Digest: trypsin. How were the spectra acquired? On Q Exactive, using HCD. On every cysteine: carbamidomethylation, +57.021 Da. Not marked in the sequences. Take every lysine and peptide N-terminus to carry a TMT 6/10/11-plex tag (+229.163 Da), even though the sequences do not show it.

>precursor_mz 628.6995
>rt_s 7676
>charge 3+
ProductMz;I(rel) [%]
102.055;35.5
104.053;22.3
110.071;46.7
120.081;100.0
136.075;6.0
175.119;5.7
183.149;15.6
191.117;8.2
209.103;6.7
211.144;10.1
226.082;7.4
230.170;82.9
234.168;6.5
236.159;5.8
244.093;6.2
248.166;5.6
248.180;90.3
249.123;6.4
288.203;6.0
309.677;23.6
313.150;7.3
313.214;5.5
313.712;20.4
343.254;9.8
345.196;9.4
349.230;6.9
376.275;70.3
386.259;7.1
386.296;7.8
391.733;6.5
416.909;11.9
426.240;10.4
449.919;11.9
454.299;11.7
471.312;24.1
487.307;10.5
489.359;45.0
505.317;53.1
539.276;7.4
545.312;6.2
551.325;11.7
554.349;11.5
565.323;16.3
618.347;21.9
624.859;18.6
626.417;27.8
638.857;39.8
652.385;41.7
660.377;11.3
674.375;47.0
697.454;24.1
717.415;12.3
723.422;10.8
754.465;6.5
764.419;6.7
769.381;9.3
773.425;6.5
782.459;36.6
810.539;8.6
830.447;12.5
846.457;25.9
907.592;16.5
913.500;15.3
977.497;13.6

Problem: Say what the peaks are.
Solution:
230.170	whole tag
110.071	imm H
489.359	y2
782.459	b5-CH4SO
102.055	imm E
626.417	y3
846.457	b5
697.454	y4
471.312	b2
104.053	imm M
618.347	b3
313.712	y3^2
907.592	y6
913.500	b6-CH4SO
977.497	b6
717.415	b4
454.299	y6^2
554.349	b3-CH4SO
343.254	b1
810.539	y5
349.230	y4^2

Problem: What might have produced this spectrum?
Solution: LQM[Oxidation]VEMPLAHKL (firm)

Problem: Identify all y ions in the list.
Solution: y2, y3, y4, y5 and y6.

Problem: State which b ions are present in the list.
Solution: b1, b2, b3, b4, b5 and b6.

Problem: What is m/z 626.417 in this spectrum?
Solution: What appears at m/z 626.417 is y3, namely the last 3 residues (HKL), charge 1+.

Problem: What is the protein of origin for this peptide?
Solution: Serpin H1 (Serpinh1, P19324), residues 252 to 263.